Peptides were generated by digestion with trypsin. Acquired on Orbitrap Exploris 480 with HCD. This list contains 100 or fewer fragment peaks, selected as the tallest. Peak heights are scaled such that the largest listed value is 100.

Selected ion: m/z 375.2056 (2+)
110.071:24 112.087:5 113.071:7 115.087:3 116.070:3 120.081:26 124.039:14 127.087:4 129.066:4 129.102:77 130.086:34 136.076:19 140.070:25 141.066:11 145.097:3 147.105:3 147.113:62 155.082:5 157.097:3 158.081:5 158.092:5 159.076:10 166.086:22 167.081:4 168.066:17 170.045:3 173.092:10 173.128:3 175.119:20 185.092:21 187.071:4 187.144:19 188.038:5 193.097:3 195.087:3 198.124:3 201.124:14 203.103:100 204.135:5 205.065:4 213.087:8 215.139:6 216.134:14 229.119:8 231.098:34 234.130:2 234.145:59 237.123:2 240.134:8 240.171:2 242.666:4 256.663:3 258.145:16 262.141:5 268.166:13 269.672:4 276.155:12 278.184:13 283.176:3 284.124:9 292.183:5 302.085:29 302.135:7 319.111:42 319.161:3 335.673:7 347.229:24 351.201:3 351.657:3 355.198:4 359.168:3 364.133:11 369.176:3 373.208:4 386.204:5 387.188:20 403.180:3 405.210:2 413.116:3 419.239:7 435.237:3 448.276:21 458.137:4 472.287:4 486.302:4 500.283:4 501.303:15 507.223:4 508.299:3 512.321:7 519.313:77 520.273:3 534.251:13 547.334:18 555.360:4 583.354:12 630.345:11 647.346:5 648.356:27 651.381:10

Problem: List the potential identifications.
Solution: TEATLSK, probability 0.99

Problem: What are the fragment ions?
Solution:
y1-H2O	129.102
y1-NH3	130.086
y1	147.113
a2	203.103
b2-H2O	213.087
y2-H2O	216.134
b2	231.098
y2	234.145
b3-H2O	284.124
b3	302.135
y3	347.229
ATLS internal	373.208
b4	403.180
y4	448.276
y5-H2O	501.303
y5	519.313
y6-H2O	630.345
y6	648.356

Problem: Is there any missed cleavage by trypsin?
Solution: Missed cleavages: none.